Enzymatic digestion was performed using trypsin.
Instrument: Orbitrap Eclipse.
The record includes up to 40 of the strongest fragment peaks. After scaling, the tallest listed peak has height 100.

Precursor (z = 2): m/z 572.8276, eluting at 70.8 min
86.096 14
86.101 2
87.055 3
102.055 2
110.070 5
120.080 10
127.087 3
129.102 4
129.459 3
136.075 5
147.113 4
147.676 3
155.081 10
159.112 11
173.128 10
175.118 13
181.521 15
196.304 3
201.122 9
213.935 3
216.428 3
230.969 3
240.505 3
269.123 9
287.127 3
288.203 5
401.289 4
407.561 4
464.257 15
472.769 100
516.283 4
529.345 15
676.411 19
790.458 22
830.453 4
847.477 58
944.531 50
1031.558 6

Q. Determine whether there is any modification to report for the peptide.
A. Modifications to report: none.

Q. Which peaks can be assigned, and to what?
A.
ion	m/z
y1	175.118
y2	288.203
y3	401.289
y4	529.345
y5	676.411
y6	790.458
y7	847.477
y8	944.531
y8^2	472.769
y9	1031.558
y9^2	516.283
b2	201.122
y7-NH3	830.453
y8-NH3^2	464.257
a2	173.128
int PG-CO	127.087
int PG	155.081
int PGN	269.123
Imm-L/I	86.096
Imm-N	87.055
Imm-F	120.080

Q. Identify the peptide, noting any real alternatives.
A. LSPGNFQILR (confidence 99%)

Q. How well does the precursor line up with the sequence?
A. We calculate m/z 572.8273, so the error is +0.5 ppm.

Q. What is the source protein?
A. Tetratricopeptide repeat-containing protein (TGME49_223710, A0A125YL51), residues 117 to 126.

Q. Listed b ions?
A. b2.